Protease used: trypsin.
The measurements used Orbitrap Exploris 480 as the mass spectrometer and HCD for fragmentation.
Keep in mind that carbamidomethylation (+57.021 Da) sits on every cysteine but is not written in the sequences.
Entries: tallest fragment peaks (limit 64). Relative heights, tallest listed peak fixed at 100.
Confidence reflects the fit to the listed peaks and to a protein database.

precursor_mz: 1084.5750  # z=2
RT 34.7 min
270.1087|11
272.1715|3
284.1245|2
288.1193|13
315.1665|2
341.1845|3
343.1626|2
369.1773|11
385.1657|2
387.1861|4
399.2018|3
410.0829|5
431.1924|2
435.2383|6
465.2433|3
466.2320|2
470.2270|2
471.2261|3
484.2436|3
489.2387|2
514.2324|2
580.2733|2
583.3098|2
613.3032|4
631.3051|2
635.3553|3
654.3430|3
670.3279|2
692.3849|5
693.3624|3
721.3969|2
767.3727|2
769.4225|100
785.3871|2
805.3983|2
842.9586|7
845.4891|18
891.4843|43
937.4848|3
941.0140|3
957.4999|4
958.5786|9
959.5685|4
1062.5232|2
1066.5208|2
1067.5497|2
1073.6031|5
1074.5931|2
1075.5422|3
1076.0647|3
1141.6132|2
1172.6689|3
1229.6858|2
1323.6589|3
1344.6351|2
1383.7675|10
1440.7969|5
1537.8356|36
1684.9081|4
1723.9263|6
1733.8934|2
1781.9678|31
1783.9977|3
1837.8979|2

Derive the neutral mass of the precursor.
Using (m/z − 1.00728) × 2, the mass is 2167.135 Da.

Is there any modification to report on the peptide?
No, nothing to report.

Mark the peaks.
b(3)-H2O at 270.1087, y(2) at 272.1715, b(3) at 288.1193, b(4)-H2O at 369.1773, b(4) at 387.1861, internal PFPG at 399.2018, y(3) at 435.2383, internal PGPGGV at 465.2433, b(5)-H2O at 466.2320, b(5) at 484.2436, b(6)-H2O at 613.3032, b(6) at 631.3051, y(5) at 635.3553, y(13)++ at 692.3849, b(8)-H2O at 767.3727, y(15)++ at 769.4225, b(8) at 785.3871, y(16)++ at 842.9586, y(7) at 845.4891, y(17)++ at 891.4843, y(18)++ at 941.0140, y(8) at 958.5786, y(9) at 1073.6031, prec-NH3++ at 1076.0647, y(10) at 1172.6689, y(11) at 1229.6858, b(14) at 1323.6589, y(13) at 1383.7675, y(14) at 1440.7969, y(15) at 1537.8356, y(16) at 1684.9081, b(18) at 1733.8934, y(17) at 1781.9678

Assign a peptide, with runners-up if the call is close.
GETVPFPGPGGVDIPITVYPR - 99%